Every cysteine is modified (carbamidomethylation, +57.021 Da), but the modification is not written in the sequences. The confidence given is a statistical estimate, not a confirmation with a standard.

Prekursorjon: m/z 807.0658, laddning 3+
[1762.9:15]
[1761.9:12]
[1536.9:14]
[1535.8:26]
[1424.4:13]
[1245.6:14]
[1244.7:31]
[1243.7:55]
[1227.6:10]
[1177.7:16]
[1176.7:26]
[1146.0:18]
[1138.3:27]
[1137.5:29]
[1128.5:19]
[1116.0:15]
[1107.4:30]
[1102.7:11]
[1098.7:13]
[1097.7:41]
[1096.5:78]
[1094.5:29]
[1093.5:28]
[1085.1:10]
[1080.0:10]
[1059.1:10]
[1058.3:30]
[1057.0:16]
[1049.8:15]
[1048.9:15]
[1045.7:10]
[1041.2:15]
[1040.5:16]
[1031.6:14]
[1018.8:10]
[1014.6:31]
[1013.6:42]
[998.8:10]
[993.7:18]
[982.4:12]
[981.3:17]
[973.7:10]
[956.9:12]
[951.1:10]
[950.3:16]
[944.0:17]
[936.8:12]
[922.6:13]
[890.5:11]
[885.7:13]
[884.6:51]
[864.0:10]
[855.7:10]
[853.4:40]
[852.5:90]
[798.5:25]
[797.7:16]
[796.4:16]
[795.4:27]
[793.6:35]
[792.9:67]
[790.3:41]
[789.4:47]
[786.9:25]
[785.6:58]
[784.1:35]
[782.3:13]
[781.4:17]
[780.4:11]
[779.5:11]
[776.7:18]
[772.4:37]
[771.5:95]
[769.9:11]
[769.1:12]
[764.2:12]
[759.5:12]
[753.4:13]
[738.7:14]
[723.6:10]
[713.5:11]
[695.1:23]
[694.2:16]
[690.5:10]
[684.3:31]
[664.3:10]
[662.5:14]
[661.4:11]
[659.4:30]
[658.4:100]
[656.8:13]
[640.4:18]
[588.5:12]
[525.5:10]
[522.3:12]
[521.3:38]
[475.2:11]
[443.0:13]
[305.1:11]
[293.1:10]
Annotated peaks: y3 (305.1), y8^2 (443.0), y5 (521.3), y5 iso1 (522.3), y6 (658.4), y6 iso1 (659.4), y17^3 (661.4), y11^2 (662.5), b12-18^2 (759.5), y7 (771.5), y7 iso1 (772.4), b6 (781.4), b7 (852.5), b7 iso1 (853.4), y8 (884.6), y8 iso1 (885.7), b15^2 (950.3), b16^2 (993.7), y9 (1013.6), y9 iso1 (1014.6), b17^2 (1058.3), b18^2 (1093.5), b9 (1096.5), y19^2 (1107.4), y10 (1176.7), y10 iso1 (1177.7), b10 (1243.7), b10 iso1 (1244.7), b12 (1535.8), b12 iso1 (1536.9), b14 (1761.9), b14 iso1 (1762.9)
Best candidate: [Carbamyl]-YTMVRSAPFFYEILHSEASK (75%); alternatively another sequence or form (25%)
Measured neutral mass: 2418.176 Da

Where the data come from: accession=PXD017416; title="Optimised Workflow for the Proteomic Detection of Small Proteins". organism=Bacillus subtilis subsp. subtilis str. 168. Recorded for this sample: strain: 168 trp+; material: cells; extract: Lys-C digest; method: LTQ Orbitrap Elite, CID. Tandem mass spectra were obtained by CID. Expect fragment mass errors of up to 0.5 m/z.